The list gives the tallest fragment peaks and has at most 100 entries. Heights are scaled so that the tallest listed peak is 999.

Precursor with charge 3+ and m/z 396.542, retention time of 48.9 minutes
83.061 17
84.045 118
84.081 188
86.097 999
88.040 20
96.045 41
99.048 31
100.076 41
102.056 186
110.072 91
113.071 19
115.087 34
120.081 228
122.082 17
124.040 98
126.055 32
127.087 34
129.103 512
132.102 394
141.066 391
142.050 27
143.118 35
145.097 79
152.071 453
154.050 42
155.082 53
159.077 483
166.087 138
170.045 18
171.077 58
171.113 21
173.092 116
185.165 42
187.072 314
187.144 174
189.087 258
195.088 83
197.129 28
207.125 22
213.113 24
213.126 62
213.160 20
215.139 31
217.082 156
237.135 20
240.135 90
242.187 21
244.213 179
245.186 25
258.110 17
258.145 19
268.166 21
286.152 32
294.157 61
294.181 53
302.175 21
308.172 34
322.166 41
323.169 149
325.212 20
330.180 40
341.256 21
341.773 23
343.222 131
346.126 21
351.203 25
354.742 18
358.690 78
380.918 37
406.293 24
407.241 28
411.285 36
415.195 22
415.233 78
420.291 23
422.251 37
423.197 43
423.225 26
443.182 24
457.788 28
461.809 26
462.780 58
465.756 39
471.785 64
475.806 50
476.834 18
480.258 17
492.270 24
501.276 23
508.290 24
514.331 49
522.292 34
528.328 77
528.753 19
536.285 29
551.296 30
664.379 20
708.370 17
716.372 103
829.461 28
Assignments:
166.087  y1 +F
294.181  y2 +K
423.225  y3 +E
522.292  y4 +V
330.180  y5++ +H
716.372  y6 +G
358.690  y6++
829.461  y7 +I
415.233  y7++
465.756  y8++ +T
501.276  y9++ +A
187.072  b2 +GE
258.110  b3 +A
492.270  y9-H2O++
159.077  a2
294.157  internal-GHV
308.172  internal-IGH
407.241  internal-IGHV
423.197  internal-GHVE
84.045  imm E-H2O
84.081  imm K-NH3
86.097  imm L/I
102.056  imm E
110.072  imm H
120.081  imm F
Top candidate: GEATIGHVEKF, secure
Modified residues: none
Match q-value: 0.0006
Source protein: Polycomb group RING finger protein 6 (PCGF6, Q9BYE7)
Location: 281-291
Organism: Homo sapiens
Neutral mass: 1186.604 Da

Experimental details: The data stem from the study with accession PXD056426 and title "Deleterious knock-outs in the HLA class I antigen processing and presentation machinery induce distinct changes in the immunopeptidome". Material from Homo sapiens was analysed. Conditions of this sample: strain: HAP1; material: cultured cells; extract: HLA class I immunopeptides (W6/32 immunoprecipitation). Protease digestion: not performed. Precursors were fragmented using HCD; instrument: Q Exactive HF.